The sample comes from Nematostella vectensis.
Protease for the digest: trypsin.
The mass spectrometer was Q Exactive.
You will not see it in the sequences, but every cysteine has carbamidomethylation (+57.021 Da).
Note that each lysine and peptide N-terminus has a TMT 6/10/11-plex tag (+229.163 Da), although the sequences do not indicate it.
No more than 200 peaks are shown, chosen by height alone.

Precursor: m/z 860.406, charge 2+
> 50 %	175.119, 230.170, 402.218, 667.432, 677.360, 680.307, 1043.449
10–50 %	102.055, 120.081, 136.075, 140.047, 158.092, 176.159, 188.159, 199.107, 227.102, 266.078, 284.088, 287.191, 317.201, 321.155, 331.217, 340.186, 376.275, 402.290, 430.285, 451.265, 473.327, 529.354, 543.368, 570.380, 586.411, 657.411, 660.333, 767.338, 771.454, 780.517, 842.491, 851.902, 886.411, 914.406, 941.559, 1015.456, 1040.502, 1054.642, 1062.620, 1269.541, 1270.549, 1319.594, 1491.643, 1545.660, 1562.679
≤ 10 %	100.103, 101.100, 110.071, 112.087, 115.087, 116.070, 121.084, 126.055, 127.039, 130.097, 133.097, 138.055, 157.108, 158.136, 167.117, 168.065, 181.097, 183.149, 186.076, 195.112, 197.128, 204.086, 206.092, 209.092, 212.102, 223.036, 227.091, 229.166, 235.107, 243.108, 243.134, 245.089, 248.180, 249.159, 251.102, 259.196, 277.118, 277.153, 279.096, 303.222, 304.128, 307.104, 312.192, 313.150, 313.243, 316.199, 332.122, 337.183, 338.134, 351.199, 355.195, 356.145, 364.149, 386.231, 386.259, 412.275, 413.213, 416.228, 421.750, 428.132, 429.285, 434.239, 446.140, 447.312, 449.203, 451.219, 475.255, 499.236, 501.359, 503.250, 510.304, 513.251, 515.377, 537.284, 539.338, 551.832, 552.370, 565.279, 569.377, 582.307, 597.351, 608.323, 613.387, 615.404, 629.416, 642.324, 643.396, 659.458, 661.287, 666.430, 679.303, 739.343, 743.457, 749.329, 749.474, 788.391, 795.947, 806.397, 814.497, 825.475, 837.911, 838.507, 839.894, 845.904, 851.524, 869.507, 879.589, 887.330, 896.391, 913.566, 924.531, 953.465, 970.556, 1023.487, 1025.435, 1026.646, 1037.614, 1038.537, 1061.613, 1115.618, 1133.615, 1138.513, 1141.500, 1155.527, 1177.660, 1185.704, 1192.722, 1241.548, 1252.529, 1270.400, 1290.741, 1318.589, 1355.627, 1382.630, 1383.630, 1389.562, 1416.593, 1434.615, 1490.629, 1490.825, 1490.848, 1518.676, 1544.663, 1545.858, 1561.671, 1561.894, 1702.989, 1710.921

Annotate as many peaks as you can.
whole tag	230.170
y1	175.119
y5	677.360
b4	680.307
b2	402.218
b7	1043.449
y8	1040.502
y3	451.265
Imm-Y	136.075
b5	767.338
y2-NH3	321.155
Imm-F	120.081
b6	914.406
int(PEL)	340.186
y5-NH3	660.333
a6	886.411
a7	1015.456
b1	287.191
b9	1269.541
y1-NH3	158.092
Imm-E	102.055
y10	1318.589
y3-NH3	434.239
b3	565.279
b5-H2O	749.329
a1	259.196
Imm-R-NH3	112.087
int(EPE-H2O)	338.134
a3	537.284
y6	806.397
a9	1241.548
b6-H2O	896.391
y9	1155.527
b10	1382.630
int(PELY)	503.250
y1-H2O	157.108
a5	739.343
y7	953.465
y6-H2O	788.391
int(EPE)	356.145
Imm-F isotope	121.084
int(SFE)	364.149
b7-H2O	1025.435
y11-NH3	1416.593

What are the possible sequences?
GDYDSFEPELYR
Conf.: very strong

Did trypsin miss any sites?
None were missed.